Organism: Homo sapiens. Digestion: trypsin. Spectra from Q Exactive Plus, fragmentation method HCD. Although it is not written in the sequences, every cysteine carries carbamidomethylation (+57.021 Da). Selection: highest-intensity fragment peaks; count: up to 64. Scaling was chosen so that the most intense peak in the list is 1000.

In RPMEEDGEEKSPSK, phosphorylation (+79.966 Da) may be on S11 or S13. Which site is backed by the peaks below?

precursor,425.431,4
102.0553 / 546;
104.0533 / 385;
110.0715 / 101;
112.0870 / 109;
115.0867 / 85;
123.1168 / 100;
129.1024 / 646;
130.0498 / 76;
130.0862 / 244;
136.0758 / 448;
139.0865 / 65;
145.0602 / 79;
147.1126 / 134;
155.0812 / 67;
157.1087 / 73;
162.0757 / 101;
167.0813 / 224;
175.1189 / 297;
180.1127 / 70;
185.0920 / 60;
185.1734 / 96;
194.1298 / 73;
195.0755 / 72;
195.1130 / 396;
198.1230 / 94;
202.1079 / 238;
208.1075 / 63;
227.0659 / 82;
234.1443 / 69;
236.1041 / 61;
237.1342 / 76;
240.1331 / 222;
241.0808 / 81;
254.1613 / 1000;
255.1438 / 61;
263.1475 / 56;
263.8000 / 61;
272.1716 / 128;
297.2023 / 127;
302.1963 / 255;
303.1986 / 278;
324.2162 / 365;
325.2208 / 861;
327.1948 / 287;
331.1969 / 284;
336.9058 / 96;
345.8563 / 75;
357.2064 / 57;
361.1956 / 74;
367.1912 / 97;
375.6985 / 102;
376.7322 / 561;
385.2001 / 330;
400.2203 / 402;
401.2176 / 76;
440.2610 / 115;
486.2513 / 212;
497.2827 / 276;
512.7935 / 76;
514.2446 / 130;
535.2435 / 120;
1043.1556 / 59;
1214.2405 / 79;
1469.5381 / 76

The site is S11, and the peptide is written RPMEEDGEEKS(+79.97)PSK. Checked against y2 at 234.1443 and y3 at 331.1969: S11 fits, no fit for S13.

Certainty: 0.99
Fragment annotation:
* 147.1126 = y1
* 234.1443 = y2
* 331.1969 = y3
* 254.1613 = b2
* 385.2001 = b3
* 514.2446 = b4
* 129.1024 = y1-H2O
* 130.0862 = y1-NH3
* 400.2203 = y4-H3PO4
* 237.1342 = b2-NH3
* 367.1912 = b3-H2O
* 357.2064 = a3
* 486.2513 = a4
* 102.0553 = imm E
* 104.0533 = imm M
* 112.0870 = imm R-NH3